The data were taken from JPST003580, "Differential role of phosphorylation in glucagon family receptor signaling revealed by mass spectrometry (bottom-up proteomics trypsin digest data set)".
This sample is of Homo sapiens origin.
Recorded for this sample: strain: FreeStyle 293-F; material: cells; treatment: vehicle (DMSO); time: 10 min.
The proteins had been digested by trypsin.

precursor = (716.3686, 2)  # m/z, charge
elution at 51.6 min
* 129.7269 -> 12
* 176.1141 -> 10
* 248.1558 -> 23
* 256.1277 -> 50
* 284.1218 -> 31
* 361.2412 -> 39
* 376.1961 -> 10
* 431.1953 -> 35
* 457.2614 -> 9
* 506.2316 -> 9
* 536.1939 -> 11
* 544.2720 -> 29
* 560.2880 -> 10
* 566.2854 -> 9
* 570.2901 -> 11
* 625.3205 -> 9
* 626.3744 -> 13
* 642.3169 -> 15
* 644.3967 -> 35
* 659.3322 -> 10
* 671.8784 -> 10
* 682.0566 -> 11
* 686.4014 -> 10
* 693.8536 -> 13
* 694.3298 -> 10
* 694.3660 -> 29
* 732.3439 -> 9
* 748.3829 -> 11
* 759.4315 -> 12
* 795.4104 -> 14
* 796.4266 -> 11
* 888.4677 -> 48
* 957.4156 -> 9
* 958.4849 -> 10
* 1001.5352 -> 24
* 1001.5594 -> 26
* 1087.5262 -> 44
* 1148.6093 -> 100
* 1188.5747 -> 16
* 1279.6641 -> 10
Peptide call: (cam)-PEFLEDPSVLTK (prob. 0.70); PE(cam)FLEDPSVLTK (prob. 0.05)
Fragment matches for the first candidate: y2 248.16 | a2 256.13 | b2 284.12 | y3 361.24 | b3 431.20 | b4 544.27 | y6 644.40 | y7 759.43 | y8 888.47 | y9 1001.56 | y10 1148.61